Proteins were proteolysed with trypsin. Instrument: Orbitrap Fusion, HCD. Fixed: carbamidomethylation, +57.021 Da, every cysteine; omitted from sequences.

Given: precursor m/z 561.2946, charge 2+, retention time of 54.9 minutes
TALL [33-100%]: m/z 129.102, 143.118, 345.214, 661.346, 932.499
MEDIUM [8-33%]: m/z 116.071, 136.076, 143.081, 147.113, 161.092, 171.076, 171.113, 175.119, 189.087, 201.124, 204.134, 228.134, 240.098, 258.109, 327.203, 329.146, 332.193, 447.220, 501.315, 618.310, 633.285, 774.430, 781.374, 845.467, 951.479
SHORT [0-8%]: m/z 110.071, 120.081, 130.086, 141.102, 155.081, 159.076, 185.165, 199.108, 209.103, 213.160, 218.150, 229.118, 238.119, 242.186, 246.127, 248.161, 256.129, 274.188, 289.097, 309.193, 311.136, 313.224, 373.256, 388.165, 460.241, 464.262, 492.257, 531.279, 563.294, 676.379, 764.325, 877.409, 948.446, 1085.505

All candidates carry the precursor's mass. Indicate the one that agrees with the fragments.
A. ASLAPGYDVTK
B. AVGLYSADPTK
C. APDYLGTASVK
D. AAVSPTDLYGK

B

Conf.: 0.99
Peak assignments:
129.102 → y1-H2O
345.214 → y3
143.118 → a2
781.374 → y7
228.134 → b3
171.113 → b2
951.479 → y9
618.310 → y6
147.113 → y1
136.076 → immonium Y
327.203 → y3-H2O
248.161 → y2
460.241 → y4
531.279 → y5
130.086 → y1-NH3
Likely interfering peptide: STSAICQVVR (2+, m/z 560.79): y1 175.119, b2 189.087, y2 274.188, y3 373.256, y4 501.315, y5 661.346, y6 774.430, y7 845.467, y8 932.499